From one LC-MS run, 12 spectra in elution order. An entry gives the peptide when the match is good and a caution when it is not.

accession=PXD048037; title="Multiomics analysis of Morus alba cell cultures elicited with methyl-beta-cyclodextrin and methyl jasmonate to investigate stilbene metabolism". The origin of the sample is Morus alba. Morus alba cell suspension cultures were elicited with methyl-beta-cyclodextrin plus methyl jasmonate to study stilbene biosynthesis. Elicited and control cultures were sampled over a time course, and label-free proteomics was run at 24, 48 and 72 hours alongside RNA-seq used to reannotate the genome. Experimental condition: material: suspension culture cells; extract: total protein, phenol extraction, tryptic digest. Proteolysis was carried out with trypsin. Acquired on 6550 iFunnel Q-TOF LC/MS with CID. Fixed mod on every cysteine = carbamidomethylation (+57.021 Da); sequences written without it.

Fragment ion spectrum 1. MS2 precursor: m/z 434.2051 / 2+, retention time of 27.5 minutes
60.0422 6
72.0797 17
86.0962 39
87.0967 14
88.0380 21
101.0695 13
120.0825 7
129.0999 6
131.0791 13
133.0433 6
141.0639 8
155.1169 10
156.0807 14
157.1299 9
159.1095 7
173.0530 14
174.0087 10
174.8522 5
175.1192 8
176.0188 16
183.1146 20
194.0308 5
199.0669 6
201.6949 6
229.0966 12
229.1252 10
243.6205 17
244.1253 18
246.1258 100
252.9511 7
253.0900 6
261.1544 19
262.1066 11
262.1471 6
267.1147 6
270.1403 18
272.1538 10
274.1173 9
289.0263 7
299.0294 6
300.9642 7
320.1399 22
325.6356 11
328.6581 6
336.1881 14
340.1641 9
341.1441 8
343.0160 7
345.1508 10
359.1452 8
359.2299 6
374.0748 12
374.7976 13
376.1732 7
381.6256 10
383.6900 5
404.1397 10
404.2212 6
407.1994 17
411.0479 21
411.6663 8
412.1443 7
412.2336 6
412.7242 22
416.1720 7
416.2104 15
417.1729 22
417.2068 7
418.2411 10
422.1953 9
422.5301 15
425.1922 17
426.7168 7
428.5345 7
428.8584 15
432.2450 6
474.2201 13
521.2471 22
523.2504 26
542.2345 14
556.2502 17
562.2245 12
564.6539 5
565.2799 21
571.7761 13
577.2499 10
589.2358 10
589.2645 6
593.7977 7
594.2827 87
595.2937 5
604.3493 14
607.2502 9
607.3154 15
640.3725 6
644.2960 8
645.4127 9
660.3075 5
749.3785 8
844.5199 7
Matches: {"CLAFDNK": "moderate"}
Neutral mass: 866.396 Da
Labelled peaks:
m/z 86.0962: Imm-L/I
m/z 88.0380: Imm-D
m/z 120.0825: Imm-F
m/z 129.0999: y1-H2O
m/z 133.0433: a1
m/z 244.1253: y2-NH3
m/z 246.1258: a2
m/z 261.1544: y2
m/z 274.1173: b2
m/z 345.1508: b3
m/z 425.1922: precursor-H2O++
m/z 474.2201: b4-H2O
m/z 523.2504: y4
m/z 577.2499: y5-NH3
m/z 589.2358: b5-H2O
m/z 594.2827: y5
m/z 607.2502: b5

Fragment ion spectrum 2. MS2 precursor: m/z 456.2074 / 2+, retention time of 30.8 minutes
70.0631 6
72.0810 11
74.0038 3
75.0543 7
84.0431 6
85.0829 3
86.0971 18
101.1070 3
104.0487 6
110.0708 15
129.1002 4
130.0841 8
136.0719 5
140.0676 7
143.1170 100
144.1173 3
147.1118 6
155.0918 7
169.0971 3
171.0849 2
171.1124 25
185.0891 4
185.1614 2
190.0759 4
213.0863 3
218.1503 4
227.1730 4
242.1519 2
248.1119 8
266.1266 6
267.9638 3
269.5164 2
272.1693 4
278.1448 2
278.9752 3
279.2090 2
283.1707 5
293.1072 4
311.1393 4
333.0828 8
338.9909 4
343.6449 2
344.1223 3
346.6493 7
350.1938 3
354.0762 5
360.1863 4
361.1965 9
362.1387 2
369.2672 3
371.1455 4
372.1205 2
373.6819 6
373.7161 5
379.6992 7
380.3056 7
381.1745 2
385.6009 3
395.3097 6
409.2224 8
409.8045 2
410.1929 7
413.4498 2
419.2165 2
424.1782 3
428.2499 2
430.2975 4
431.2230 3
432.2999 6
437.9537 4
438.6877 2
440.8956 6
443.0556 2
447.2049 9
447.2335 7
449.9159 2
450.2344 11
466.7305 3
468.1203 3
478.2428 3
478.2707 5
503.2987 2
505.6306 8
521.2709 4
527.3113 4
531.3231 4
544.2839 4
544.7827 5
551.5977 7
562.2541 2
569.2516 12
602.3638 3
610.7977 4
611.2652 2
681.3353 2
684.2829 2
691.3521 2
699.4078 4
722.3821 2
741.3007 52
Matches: {"GIGDCFSR": "strong"}
Formula: C37H58N12O13S
Neutral mass: 910.400 Da
Labelled peaks:
m/z 86.0971: Imm-L/I
m/z 143.1170: a2
m/z 171.1124: b2
m/z 371.1455: y6++
m/z 409.2224: y3
m/z 447.2049: precursor-H2O++
m/z 569.2516: y4
m/z 684.2829: y5
m/z 741.3007: y6

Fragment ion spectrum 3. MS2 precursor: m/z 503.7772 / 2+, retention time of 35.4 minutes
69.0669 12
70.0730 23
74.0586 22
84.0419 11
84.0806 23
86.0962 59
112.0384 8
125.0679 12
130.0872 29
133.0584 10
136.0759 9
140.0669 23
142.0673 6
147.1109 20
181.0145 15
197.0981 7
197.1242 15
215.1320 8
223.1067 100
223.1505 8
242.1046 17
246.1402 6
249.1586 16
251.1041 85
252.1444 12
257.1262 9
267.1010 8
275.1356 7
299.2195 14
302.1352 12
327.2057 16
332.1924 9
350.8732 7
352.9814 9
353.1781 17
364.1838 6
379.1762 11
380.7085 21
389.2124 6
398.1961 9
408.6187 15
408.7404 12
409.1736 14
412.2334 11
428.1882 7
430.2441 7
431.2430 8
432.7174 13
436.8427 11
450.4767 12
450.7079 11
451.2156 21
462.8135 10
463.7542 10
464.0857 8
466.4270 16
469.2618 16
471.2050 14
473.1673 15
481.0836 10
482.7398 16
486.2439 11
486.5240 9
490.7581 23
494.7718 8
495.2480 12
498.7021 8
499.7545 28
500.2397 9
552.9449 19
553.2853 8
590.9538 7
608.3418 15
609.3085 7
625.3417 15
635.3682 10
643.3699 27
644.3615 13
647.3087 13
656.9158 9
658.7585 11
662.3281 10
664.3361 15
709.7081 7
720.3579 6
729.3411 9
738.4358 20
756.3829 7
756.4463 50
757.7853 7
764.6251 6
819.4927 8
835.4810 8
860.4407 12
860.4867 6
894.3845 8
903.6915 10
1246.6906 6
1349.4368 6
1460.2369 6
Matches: {"SYLGRPWK": "strong"}
Formula: C48H71N13O11
Neutral mass: 1005.540 Da
Labelled peaks:
m/z 84.0806: Imm-K-NH3
m/z 86.0962: Imm-L/I
m/z 130.0872: y1-NH3
m/z 136.0759: Imm-Y
m/z 147.1109: y1
m/z 223.1067: a2
m/z 251.1041: b2
m/z 364.1838: b3
m/z 412.2334: y3-H2O
m/z 430.2441: y3
m/z 494.7718: precursor-H2O++
m/z 643.3699: y5
m/z 756.4463: y6
m/z 860.4407: b7

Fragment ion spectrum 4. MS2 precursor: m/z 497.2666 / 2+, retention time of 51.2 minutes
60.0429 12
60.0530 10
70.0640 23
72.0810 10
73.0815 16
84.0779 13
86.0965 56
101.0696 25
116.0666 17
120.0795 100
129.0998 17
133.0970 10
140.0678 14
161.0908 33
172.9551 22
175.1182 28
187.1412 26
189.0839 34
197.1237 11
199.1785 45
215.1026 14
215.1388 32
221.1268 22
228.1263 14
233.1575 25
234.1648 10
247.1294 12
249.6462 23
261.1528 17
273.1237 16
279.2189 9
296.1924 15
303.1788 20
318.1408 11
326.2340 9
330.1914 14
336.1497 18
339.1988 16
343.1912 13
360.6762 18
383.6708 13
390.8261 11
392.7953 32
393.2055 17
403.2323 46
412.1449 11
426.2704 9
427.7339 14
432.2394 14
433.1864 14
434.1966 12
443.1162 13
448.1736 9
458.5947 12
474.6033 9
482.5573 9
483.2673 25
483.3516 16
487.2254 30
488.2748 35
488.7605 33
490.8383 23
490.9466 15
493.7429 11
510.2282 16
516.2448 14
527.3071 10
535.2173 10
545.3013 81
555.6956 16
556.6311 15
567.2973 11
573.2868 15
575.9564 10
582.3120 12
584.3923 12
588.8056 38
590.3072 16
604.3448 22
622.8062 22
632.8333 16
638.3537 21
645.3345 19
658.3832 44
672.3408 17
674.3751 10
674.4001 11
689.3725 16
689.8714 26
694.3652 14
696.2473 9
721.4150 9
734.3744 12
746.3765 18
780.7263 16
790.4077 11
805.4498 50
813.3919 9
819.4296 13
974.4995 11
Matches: {"STFLELQR": "strong"}
Formula: C44H72N12O14
Neutral mass: 992.519 Da
Labelled peaks:
m/z 60.0429: Imm-S
m/z 86.0965: Imm-L/I
m/z 101.0696: Imm-Q
m/z 120.0795: Imm-F
m/z 161.0908: a2
m/z 175.1182: y1
m/z 189.0839: b2
m/z 303.1788: y2
m/z 318.1408: b3-H2O
m/z 336.1497: b3
m/z 403.2323: y6++
m/z 488.2748: precursor-H2O++
m/z 488.7605: precursor-NH3++
m/z 545.3013: y4
m/z 658.3832: y5
m/z 805.4498: y6
m/z 819.4296: b7

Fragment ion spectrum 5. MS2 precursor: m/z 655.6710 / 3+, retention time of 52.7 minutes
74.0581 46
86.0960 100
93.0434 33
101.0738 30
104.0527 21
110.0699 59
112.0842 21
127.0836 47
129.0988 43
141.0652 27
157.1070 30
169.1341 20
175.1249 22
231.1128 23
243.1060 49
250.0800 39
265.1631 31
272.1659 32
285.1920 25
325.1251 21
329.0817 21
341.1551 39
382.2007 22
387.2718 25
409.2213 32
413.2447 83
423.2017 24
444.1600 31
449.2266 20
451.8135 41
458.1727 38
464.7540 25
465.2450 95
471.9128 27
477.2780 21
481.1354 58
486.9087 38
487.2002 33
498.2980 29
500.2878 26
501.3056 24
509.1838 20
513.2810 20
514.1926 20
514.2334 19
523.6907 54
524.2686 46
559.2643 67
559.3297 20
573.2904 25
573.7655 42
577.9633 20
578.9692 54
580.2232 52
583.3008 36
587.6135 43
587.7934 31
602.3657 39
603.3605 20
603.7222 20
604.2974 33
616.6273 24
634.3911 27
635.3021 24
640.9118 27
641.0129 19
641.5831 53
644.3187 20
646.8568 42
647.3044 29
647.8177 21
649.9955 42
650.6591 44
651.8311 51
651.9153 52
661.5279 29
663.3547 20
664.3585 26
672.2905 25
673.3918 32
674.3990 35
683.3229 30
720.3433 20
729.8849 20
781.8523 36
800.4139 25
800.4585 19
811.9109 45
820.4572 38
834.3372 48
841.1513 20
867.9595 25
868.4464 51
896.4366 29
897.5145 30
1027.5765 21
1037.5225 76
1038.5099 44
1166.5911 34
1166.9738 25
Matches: {"RVMLYHQGCFAGGTVLR": "strong"}
Formula: C86H137N27O22S2
Neutral mass: 1963.991 Da
Labelled peaks:
m/z 86.0960: Imm-L/I
m/z 104.0527: Imm-M
m/z 110.0699: Imm-H
m/z 157.1070: y1-H2O
m/z 387.2718: y3
m/z 464.7540: b7++
m/z 583.3008: y11++
m/z 602.3657: y6
m/z 649.9955: precursor-NH3+++
m/z 651.8311: y12++
m/z 663.3547: b5
m/z 673.3918: y7
m/z 800.4139: b6
m/z 820.4572: y8
m/z 896.4366: y16-NH3++
m/z 1037.5225: y10

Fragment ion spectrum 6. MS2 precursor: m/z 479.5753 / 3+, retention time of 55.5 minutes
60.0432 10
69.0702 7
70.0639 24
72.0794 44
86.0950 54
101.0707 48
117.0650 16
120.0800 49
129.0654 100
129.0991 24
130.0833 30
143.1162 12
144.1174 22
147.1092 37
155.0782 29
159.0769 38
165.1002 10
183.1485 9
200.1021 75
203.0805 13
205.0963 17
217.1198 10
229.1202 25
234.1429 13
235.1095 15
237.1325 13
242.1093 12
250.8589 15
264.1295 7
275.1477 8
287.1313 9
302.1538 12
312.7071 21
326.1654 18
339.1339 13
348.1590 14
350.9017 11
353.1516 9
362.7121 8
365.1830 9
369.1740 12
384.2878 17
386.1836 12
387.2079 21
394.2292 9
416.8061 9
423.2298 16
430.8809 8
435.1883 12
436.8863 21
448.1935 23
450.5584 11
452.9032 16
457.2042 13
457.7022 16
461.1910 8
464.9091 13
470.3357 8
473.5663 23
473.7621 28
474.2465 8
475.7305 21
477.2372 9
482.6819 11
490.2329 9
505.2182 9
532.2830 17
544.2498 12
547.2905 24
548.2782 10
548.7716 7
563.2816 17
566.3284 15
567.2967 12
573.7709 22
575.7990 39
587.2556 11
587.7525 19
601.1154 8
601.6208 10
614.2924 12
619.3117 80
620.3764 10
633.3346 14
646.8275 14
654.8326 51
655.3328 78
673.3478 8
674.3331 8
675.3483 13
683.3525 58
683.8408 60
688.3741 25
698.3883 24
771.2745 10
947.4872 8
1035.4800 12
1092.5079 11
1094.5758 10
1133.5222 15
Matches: {"AGASGFTFHVEVSK": "very strong"}
Formula: C65H97N17O20
Neutral mass: 1435.704 Da
Labelled peaks:
m/z 60.0432: Imm-S
m/z 72.0794: Imm-V
m/z 101.0707: a2
m/z 120.0800: Imm-F
m/z 129.0654: b2
m/z 200.1021: b3
m/z 217.1198: y2-NH3
m/z 234.1429: y2
m/z 287.1313: b4
m/z 386.1836: internal-TFH
m/z 423.2298: y7++
m/z 473.5663: precursor-H2O+++
m/z 473.7621: y8++
m/z 547.2905: y9++
m/z 575.7990: y10++
m/z 619.3117: y11++
m/z 654.8326: y12++
m/z 655.3328: y12++ isotope
m/z 674.3331: y13-H2O++
m/z 683.3525: y13++
m/z 698.3883: y6

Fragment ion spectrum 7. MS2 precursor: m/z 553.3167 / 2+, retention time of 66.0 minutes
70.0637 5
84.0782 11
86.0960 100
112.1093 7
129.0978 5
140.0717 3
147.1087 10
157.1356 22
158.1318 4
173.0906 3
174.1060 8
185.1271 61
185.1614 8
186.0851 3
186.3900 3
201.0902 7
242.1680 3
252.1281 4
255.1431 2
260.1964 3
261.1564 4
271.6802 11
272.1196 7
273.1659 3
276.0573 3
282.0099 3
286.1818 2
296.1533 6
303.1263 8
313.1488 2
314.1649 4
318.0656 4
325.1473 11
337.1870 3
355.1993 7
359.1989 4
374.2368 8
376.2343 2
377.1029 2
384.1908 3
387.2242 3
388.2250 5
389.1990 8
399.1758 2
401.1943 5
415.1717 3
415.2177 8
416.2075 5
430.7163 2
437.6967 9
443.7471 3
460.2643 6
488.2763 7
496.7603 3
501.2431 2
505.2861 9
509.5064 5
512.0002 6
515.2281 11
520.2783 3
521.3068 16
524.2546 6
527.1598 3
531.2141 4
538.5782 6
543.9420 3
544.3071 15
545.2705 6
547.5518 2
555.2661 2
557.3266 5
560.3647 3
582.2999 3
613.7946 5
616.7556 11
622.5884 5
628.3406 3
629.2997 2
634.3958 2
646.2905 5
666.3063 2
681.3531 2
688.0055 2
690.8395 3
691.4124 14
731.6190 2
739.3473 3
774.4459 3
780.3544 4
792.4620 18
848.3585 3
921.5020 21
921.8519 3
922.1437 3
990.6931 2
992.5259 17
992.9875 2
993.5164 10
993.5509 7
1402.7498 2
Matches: {"LAETGIFNLK": "very strong"}
Formula: C51H84N12O15
Neutral mass: 1104.619 Da
Labelled peaks:
m/z 86.0960: Imm-L/I
m/z 157.1356: a2
m/z 185.1271: b2
m/z 260.1964: y2
m/z 286.1818: a3
m/z 314.1649: b3
m/z 374.2368: y3
m/z 387.2242: a4
m/z 388.2250: y7-NH3++
m/z 415.2177: b4
m/z 521.3068: y4
m/z 544.3071: precursor-H2O++
m/z 634.3958: y5
m/z 691.4124: y6
m/z 774.4459: y7-H2O
m/z 792.4620: y7
m/z 921.5020: y8
m/z 992.5259: y9

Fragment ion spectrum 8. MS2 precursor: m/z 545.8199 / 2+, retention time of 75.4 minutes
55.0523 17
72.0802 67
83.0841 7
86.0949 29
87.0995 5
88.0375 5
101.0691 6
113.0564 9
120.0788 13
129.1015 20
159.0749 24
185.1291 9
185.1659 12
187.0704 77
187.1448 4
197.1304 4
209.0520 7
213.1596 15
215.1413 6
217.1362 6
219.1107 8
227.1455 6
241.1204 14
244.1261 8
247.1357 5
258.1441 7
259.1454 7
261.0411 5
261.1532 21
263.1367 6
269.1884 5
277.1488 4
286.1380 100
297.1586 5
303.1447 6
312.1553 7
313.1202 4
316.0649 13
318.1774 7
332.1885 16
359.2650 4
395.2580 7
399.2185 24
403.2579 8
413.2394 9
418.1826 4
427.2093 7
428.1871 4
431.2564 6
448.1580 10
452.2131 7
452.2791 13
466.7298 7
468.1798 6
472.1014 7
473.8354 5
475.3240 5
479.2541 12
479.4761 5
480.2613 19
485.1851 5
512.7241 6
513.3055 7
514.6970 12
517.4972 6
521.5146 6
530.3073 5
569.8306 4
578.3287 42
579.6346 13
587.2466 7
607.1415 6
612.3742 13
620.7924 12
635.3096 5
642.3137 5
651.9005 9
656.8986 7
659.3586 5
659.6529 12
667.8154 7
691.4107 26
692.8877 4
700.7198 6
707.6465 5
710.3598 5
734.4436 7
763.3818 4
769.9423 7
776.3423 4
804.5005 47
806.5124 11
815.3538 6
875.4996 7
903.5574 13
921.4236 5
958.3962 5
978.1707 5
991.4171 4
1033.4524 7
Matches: {"DAVLLVFANK at M+1": "strong"}
Formula: C51H84N12O14
Neutral mass: 1089.625 Da (M+1 peak)
Labelled peaks:
m/z 72.0802: Imm-V
m/z 86.0949: Imm-L/I
m/z 87.0995: Imm-L/I isotope
m/z 88.0375: a1
m/z 120.0788: Imm-F
m/z 129.1015: y1-H2O
m/z 159.0749: a2
m/z 187.0704: b2
m/z 213.1596: internal-VL
m/z 219.1107: internal-FA
m/z 244.1261: y2-NH3
m/z 258.1441: a3
m/z 261.1532: y2
m/z 286.1380: b3
m/z 318.1774: internal-VFA
m/z 332.1885: y3
m/z 399.2185: b4
m/z 452.2791: y8++
m/z 479.2541: y4
m/z 578.3287: y5
m/z 691.4107: y6
m/z 804.5005: y7
m/z 903.5574: y8

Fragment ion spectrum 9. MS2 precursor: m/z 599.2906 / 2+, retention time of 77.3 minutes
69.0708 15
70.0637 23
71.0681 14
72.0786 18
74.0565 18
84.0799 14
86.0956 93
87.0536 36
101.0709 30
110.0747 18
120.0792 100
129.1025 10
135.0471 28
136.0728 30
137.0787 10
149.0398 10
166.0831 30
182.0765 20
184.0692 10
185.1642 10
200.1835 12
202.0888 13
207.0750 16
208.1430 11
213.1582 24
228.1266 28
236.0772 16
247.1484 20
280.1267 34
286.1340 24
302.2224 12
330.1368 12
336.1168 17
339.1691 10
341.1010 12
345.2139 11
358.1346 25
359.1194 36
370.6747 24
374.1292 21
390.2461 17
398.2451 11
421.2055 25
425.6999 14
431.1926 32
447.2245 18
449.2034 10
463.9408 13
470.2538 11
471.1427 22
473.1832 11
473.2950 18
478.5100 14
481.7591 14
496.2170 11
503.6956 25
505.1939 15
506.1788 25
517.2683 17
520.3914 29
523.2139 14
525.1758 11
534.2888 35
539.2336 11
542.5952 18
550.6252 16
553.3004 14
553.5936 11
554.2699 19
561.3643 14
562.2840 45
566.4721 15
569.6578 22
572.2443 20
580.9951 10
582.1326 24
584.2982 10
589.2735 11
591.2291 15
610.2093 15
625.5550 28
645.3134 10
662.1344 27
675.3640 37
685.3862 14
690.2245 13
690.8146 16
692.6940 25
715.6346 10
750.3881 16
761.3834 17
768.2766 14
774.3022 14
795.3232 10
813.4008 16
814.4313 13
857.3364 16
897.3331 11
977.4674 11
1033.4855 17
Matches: {"LGDYLIDQNF": "very strong"}
Formula: C55H80N12O18
Neutral mass: 1196.567 Da
Labelled peaks:
m/z 86.0956: Imm-L/I
m/z 87.0536: Imm-N
m/z 101.0709: Imm-Q
m/z 120.0792: Imm-F
m/z 136.0728: Imm-Y
m/z 166.0831: y1
m/z 280.1267: y2
m/z 286.1340: b3
m/z 336.1168: internal-GDY
m/z 358.1346: internal-DQN
m/z 421.2055: a4
m/z 431.1926: b4-H2O
m/z 449.2034: b4
m/z 470.2538: internal-LIDQ
m/z 505.1939: y4-H2O
m/z 506.1788: y4-NH3
m/z 523.2139: y4
m/z 534.2888: a5
m/z 562.2840: b5
m/z 675.3640: b6

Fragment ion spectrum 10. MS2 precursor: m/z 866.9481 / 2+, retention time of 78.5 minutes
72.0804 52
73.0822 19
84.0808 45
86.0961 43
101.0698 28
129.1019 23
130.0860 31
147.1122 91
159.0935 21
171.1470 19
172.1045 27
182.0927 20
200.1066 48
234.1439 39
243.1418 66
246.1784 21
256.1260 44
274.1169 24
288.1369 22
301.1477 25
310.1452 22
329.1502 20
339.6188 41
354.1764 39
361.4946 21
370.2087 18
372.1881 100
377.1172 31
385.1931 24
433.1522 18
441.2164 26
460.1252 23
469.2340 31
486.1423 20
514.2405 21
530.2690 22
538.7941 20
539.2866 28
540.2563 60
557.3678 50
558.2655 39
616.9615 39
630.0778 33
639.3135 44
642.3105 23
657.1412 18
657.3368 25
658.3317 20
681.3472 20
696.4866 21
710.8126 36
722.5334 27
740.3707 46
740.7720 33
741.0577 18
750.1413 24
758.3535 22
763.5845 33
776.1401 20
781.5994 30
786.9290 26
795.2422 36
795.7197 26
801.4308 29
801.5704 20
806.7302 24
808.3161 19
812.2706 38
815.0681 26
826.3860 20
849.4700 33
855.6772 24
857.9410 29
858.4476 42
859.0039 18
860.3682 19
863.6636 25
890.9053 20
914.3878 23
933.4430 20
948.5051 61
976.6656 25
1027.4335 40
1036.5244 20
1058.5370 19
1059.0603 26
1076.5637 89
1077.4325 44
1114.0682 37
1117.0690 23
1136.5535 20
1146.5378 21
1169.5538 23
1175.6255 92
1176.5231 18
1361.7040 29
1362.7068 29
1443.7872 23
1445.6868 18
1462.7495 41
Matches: {"AAGATWVQFDEPTLVK": "very strong"}
Formula: C80H121N19O24
Neutral mass: 1731.882 Da
Labelled peaks:
m/z 72.0804: Imm-V
m/z 84.0808: Imm-K-NH3
m/z 86.0961: Imm-L/I
m/z 101.0698: Imm-Q
m/z 129.1019: y1-H2O
m/z 130.0860: y1-NH3
m/z 147.1122: y1
m/z 159.0935: Imm-W
m/z 182.0927: b3-H2O
m/z 200.1066: b3
m/z 246.1784: y2
m/z 301.1477: internal-AGAT
m/z 354.1764: b5-H2O
m/z 372.1881: b5
m/z 530.2690: y9-NH3++
m/z 538.7941: y9++
m/z 540.2563: b6-H2O
m/z 557.3678: y5
m/z 558.2655: b6
m/z 639.3135: b7-H2O
m/z 657.3368: b7
m/z 681.3472: y11++
m/z 801.4308: y7
m/z 857.9410: precursor-H2O++
m/z 858.4476: precursor-NH3++
m/z 948.5051: y8
m/z 1058.5370: y9-H2O
m/z 1076.5637: y9
m/z 1175.6255: y10
m/z 1176.5231: b11
m/z 1361.7040: y11
m/z 1362.7068: y11 isotope
m/z 1462.7495: y12

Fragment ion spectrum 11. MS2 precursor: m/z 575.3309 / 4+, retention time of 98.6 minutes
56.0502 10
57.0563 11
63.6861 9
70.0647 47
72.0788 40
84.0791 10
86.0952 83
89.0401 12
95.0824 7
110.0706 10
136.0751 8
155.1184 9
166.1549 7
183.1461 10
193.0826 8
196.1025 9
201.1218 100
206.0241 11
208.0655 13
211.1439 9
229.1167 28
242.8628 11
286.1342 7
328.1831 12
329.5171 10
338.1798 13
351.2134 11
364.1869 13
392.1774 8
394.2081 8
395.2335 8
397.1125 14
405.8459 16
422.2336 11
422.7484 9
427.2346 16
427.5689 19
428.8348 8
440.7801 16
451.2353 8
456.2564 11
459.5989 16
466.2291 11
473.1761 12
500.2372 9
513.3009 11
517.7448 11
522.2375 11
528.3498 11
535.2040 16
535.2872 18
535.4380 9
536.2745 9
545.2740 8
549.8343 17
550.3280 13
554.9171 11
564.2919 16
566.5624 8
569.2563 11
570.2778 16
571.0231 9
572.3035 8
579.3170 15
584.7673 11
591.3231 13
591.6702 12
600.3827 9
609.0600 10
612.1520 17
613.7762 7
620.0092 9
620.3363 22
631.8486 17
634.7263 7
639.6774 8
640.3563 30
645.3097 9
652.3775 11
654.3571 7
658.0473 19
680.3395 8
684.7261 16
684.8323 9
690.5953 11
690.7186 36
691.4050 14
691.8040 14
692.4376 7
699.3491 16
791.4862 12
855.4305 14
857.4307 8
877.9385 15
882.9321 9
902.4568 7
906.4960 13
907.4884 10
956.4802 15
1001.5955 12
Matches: {"DLVLSHGALIPLLTQLNEHSK": "strong"}
Formula: C103H172N28O31
Neutral mass: 2297.294 Da
Labelled peaks:
m/z 70.0647: Imm-P
m/z 72.0788: Imm-V
m/z 84.0791: Imm-K-NH3
m/z 86.0952: Imm-L/I
m/z 110.0706: Imm-H
m/z 201.1218: a2
m/z 229.1167: b2
m/z 328.1831: b3
m/z 338.1798: internal-LSH
m/z 364.1869: y6++
m/z 427.2346: y11+++
m/z 427.5689: y11+++ isotope
m/z 500.2372: y4
m/z 535.2872: y9++
m/z 620.0092: y17+++
m/z 631.8486: y11-NH3++
m/z 640.3563: y11++
m/z 690.7186: y19+++
m/z 855.4305: y7
m/z 906.4960: b9
m/z 956.4802: y8
m/z 1001.5955: b10-H2O

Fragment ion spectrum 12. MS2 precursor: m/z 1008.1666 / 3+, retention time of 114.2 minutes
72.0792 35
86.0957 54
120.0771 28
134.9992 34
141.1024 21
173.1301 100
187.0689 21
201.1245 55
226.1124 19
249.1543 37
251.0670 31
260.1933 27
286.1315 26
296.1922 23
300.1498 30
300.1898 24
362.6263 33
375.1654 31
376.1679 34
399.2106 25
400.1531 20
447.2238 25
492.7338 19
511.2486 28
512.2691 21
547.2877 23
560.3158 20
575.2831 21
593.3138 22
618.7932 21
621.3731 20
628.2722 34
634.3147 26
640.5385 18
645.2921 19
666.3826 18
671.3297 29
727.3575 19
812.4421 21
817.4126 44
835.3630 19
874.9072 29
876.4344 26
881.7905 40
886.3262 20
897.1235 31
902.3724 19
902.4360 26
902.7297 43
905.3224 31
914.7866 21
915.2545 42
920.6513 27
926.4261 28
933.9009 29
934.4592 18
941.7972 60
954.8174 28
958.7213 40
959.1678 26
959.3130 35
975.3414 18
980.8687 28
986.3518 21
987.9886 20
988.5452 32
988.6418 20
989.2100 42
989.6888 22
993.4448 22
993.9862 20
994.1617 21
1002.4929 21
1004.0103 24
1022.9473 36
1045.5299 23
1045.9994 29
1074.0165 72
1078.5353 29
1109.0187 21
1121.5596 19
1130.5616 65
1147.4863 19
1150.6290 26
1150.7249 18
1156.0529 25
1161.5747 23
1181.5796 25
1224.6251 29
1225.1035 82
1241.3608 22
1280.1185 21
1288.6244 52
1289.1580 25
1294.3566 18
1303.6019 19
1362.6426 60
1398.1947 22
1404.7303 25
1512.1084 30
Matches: {"TVVM[Oxidation]QSTIGDLIDPAGWAEWDKDFALK": "strong"}
Formula: C137H208N32O43S
Neutral mass: 3021.478 Da
Labelled peaks:
m/z 72.0792: Imm-V
m/z 86.0957: Imm-L/I
m/z 120.0771: Imm-F
m/z 173.1301: a2
m/z 201.1245: b2
m/z 260.1933: y2
m/z 300.1898: b3
m/z 375.1654: internal-VM[Oxidation]Q
m/z 447.2238: b4
m/z 547.2877: a5
m/z 575.2831: b5
m/z 593.3138: y5
m/z 645.2921: b6-NH3
m/z 812.4421: b8-CH4SO
m/z 817.4126: y14++
m/z 874.9072: y15++
m/z 876.4344: b8
m/z 987.9886: y17++
m/z 1002.4929: precursor-NH3+++
m/z 1045.5299: y18++
m/z 1074.0165: y19++
m/z 1121.5596: y20-H2O++
m/z 1130.5616: y20++
m/z 1161.5747: b11
m/z 1224.6251: y22++
m/z 1280.1185: y23-NH3++
m/z 1288.6244: y23++